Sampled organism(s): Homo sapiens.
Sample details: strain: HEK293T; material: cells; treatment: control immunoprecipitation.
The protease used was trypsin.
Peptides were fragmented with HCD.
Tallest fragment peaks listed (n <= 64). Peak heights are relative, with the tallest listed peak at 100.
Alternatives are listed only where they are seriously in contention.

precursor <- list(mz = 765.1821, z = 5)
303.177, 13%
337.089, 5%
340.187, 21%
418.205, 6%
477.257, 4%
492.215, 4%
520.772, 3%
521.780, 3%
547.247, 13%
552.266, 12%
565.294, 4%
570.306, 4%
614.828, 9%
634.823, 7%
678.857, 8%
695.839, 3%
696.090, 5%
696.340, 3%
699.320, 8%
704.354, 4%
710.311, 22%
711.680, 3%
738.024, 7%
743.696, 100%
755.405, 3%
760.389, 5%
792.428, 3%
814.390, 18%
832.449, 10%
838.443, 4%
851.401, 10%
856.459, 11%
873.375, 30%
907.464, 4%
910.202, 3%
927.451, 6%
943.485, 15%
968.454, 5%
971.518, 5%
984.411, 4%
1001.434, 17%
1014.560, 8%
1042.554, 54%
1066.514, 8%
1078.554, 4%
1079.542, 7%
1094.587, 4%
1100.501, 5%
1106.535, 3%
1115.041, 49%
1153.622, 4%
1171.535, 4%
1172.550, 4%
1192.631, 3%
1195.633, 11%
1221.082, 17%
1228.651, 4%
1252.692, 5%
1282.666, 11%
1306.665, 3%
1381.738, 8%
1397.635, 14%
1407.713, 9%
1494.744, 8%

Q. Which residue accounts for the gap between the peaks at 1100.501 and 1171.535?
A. The spacing comes out at 71.034. That corresponds to alanine (A), residue mass 71.037.

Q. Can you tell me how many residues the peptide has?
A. 34 residues in total.

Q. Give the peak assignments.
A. {"y(3)": 303.177, "y(4)": 418.205, "y(5)": 547.247, "y(6)": 710.311, "y(7)": 873.375, "y(8)": 1001.434, "y(9)": 1100.501, "y(10)": 1171.535, "y(12)": 1397.635, "y(12)^2+": 699.320, "y(16)^2+": 968.454, "y(18)^2+": 1066.514, "y(19)^2+": 1115.041, "y(19)^3+": 743.696, "y(20)^2+": 1172.550, "y(21)^2+": 1221.082, "y(21)^3+": 814.390, "y(24)^3+": 927.451, "b(9)": 971.518, "b(10)": 1042.554, "b(10)^2+": 521.780, "b(11)^2+": 570.306, "b(12)": 1252.692, "b(13)": 1381.738, "y(8)-17": 984.411, "y(8)-18^2+": 492.215, "y(19)-17^2+": 1106.535, "b(9)-18^2+": 477.257, "a(10)": 1014.560, "int PIE": 340.187, "int PIEPD": 552.266, "int PPVSHW": 704.354}

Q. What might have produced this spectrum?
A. VSTDLLREGAPIEPDPPVSHWKPEAVQYYEDGAR (prob. 0.99)

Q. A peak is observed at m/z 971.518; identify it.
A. The peak at m/z 971.518 is the ion b(9), which here means the first 9 residues (VSTDLLREG), charge 1+.

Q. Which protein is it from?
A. Serine/threonine-protein phosphatase PGAM5, mitochondrial (PGAM5, Q96HS1), residues 170 to 203.

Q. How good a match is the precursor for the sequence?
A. Theoretical m/z 765.1812; mass error +1.2 ppm.